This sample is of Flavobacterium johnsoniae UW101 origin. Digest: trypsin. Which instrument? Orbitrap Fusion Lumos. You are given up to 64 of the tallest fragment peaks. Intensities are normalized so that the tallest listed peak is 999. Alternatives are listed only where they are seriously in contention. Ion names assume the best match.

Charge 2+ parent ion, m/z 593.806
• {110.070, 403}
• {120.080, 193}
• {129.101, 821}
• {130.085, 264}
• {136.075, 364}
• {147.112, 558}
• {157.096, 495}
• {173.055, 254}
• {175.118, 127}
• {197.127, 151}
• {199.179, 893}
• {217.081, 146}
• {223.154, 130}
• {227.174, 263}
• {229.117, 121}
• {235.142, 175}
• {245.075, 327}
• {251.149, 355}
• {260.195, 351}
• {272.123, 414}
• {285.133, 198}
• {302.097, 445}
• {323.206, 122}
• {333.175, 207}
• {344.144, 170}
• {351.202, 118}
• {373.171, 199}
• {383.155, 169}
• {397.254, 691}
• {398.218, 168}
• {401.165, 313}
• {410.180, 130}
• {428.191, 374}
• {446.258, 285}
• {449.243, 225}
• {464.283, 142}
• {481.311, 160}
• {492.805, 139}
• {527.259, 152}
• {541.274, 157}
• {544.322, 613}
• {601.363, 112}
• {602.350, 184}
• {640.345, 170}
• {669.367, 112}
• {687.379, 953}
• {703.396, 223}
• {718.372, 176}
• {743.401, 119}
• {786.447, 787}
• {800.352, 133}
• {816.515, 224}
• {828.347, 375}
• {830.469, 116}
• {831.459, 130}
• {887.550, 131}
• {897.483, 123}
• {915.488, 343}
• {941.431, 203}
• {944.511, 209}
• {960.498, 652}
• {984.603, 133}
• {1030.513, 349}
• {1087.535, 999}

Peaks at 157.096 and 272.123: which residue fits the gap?
The distance between the peaks is 115.027, which fits the residue mass of aspartate (D), 115.027.

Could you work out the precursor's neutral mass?
First m/z − 1.00728, then × 2: 1185.597 Da.

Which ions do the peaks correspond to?
147.112 [y1]; 260.195 [y2]; 397.254 [y3]; 544.322 [y4]; 687.379 [y5]; 786.447 [y6]; 915.488 [y7]; 1030.513 [y8]; 1087.535 [y9]; 157.096 [b2]; 272.123 [b3]; 401.165 [b4]; 130.085 [y1-NH3]; 669.367 [y5-H2O]; 897.483 [y7-H2O]; 449.243 [y7-H2O 2+]; 383.155 [b4-H2O]; 129.101 [a2]; 373.171 [a4]; 173.055 [GD internal]; 217.081 [DE-CO internal]; 223.154 [HL-CO internal]; 229.117 [EV internal]; 245.075 [DE internal]; 251.149 [HL internal]; 285.133 [FH internal]; 302.097 [GDE internal]; 344.144 [DEV internal]; 398.218 [FHL internal]; 410.180 [E[Methyl]FH-H2O internal]; 428.191 [E[Methyl]FH internal]; 527.259 [VE[Methyl]FH internal]; 541.274 [E[Methyl]FHL internal]; 110.070 [imm H]; 120.080 [imm F]

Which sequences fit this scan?
#1 VGDEVE[Methyl]FHLK (90%)